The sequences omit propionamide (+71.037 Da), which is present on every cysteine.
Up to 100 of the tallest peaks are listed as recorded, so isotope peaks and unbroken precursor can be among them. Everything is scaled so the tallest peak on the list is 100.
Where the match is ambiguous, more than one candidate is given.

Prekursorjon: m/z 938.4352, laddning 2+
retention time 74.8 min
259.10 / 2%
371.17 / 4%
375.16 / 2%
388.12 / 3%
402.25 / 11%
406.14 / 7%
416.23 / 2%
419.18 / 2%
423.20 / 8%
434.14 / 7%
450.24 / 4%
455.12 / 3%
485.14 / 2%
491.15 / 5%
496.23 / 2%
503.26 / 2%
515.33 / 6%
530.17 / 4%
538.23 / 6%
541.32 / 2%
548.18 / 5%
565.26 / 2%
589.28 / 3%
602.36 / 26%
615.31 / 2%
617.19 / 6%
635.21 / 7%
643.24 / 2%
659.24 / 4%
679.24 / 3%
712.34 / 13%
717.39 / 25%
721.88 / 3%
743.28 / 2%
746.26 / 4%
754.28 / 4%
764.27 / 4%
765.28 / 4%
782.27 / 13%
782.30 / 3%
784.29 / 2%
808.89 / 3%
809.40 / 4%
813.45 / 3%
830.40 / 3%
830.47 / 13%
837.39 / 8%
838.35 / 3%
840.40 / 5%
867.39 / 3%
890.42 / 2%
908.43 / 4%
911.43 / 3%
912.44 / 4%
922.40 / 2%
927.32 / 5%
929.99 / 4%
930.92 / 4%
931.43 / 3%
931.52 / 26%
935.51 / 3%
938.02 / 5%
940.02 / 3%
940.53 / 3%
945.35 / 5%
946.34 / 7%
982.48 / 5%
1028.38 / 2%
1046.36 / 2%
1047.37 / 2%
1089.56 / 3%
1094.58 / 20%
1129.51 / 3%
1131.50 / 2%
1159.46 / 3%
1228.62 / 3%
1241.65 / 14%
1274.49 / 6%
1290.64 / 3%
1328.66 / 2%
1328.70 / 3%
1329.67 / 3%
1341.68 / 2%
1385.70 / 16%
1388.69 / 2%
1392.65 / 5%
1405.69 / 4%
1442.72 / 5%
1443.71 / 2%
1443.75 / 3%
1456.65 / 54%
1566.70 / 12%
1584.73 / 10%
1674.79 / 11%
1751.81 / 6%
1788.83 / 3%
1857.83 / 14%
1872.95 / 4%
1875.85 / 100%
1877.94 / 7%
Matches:
1. SDGCGGSFYTLDSLNLR, 0.99
Chemical formula: C79H122N22O29S
Calculated monoisotopic mass: 1874.8469 Da
Explained intensity: 54%
Cleavages seen: 14 of 16
From protein: Huntingtin (HTT, P42858)
Location: 1805-1821
Taxon: Homo sapiens
Precursor neutral mass: 1874.856 Da
Order not shown by the fragments: N15-R17
Matched peaks:
- 402.25: y3 +NLR
- 515.33: y4 +L
- 602.36: y5 +S
- 717.39: y6 +D
- 830.47: y7 +L
- 931.52: y8 +T
- 1094.58: y9 +Y
- 1241.65: y10 +F
- 1328.70: y11 +S
- 1385.70: y12 +G
- 1442.72: y13 +G
- 721.88: y13(2+)
- 808.89: y14(2+) +C
- 837.39: y15(2+) +G
- 1788.83: y16 +D
- 434.14: b4
- 491.15: b5 +G
- 548.18: b6 +G
- 635.21: b7 +S
- 782.27: b8 +F
- 945.35: b9 +Y
- 1159.46: b11 +TL
- 1274.49: b12 +D
- 813.45: y7-17
- 530.17: b6-18
- 617.19: b7-18
- 764.27: b8-18
- 927.32: b9-18
- 1028.38: b10-18
- 406.14: a4
- 754.28: a8
- 1875.85: prec
- 765.28: b8-18 M+1
- 809.40: y14(2+) M+1

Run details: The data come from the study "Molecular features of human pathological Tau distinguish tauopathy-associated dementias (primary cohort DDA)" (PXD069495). This one is from Homo sapiens. Experimental condition: material: cerebral cortex; clinical group: chronic traumatic encephalopathy; extract: sarkosyl-insoluble fraction. Digestion enzyme: trypsin. The measurements were made on timsTOF Pro.